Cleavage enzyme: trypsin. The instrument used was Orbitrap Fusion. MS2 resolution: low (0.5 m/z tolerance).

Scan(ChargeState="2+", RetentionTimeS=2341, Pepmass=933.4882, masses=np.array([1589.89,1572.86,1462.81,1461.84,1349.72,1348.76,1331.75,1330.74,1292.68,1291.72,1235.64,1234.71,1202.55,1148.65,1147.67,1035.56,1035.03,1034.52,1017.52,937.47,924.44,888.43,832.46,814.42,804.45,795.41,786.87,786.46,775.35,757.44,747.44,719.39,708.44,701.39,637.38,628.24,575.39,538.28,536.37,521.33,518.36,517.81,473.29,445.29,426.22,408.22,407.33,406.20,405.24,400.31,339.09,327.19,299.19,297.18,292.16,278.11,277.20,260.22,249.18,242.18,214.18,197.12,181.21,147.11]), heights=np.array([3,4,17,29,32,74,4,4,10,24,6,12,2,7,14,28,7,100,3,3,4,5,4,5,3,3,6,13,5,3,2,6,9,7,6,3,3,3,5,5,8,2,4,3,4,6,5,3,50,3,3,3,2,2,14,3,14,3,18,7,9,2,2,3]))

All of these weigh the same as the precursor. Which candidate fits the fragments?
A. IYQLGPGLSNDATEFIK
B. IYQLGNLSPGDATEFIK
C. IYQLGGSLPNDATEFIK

The peptide is IYQLGGSLPNDATEFIK (C).

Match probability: 99%
Fragment annotation: y_1 (147.11), y_2-H2O (242.18), a_2 (249.18), y_2 (260.22), b_2 (277.20), b_3 (405.24), b_3 13C (406.20), y_3 (407.33), y_9++ (517.81), b_4 (518.36), y_4 (536.37), b_5 (575.39), y_5 (637.38), b_7-H2O (701.39), y_6 (708.44), b_7 (719.39), y_15-H2O++ (786.46), b_8-H2O (814.42), b_8 (832.46), y_8 (937.47), y_9-NH3 (1017.52), y_9 (1034.52), y_10 (1147.67), y_10 13C (1148.65), y_11 (1234.71), y_11 13C (1235.64), y_12 (1291.72), y_12 13C (1292.68), y_13 (1348.76), y_13 13C (1349.72), y_14 (1461.84), y_14 13C (1462.81), y_15-NH3 (1572.86)